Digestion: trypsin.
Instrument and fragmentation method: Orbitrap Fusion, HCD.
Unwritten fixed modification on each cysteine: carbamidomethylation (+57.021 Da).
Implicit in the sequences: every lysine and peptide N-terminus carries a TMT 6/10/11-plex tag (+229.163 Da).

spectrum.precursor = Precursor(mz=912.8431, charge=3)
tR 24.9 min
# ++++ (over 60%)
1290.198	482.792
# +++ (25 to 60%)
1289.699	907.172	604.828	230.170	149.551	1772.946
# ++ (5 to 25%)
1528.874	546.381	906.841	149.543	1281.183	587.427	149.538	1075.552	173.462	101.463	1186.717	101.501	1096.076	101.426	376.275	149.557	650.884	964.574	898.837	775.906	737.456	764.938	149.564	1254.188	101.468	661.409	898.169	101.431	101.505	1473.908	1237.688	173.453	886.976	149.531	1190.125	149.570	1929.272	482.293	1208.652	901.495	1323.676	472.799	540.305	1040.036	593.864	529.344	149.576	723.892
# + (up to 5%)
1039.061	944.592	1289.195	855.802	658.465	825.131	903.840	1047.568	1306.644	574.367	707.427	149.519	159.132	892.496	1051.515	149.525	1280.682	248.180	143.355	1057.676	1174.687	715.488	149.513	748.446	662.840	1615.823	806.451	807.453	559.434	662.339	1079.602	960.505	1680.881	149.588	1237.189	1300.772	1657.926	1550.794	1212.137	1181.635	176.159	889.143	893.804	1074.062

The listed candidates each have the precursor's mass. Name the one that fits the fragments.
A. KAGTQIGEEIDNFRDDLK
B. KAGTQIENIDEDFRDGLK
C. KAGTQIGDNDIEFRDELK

B, sequence KAGTQIENIDEDFRDGLK. How many b and y ions match? 10 for A, 34 for B and 10 for C.

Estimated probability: 0.99
Marked peaks: 482.792 [y6++] | 907.172 [precursor-NH3+++] | 604.828 [y8++] | 230.170 [whole tag] | 1772.946 [b12] | 1528.874 [b10] | 546.381 [y3] | 906.841 [precursor-H2O+++] | 587.427 [b1] | 1075.552 [y17++] | 1186.717 [b7] | 1096.076 [b15++] | 376.275 [y1] | 650.884 [b8++] | 964.574 [y6] | 775.906 [y11++] | 764.938 [b10++] | 661.409 [y4] | 886.976 [b12++] | 1208.652 [y8] | 1323.676 [y9] | 472.799 [b5++] | 540.305 [y7++] | 1040.036 [y16++] | 593.864 [b7++] | 529.344 [b6++] | 944.592 [b5] | 658.465 [b2] | 1306.644 [y9-NH3] | 707.427 [b9++] | 1057.676 [b6] | 715.488 [b3] | 662.840 [y9++ isotope] | 559.434 [a1] | 662.339 [y9++] | 1079.602 [y7] | 960.505 [b13++] | 1300.772 [b8] | 1657.926 [b11] | 1550.794 [y11]